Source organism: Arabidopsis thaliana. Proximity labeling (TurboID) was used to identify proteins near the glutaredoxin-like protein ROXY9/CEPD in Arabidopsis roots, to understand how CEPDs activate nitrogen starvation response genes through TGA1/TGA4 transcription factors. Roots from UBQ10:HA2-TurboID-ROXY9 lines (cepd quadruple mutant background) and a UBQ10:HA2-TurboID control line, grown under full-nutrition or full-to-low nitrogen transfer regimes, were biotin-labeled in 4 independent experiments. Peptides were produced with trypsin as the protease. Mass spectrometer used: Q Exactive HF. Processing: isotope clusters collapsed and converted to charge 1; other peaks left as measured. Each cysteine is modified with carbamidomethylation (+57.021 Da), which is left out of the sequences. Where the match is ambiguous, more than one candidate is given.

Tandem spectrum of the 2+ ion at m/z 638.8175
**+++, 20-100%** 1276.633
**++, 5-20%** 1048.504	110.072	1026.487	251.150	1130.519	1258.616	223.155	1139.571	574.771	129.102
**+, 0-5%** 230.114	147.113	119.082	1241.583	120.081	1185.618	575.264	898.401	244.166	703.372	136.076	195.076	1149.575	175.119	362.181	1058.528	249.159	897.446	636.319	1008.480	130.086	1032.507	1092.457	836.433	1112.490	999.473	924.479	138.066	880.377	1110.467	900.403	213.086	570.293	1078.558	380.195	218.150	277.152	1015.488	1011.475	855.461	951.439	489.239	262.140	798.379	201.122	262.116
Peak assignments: no assignments
Potential peptides: not identified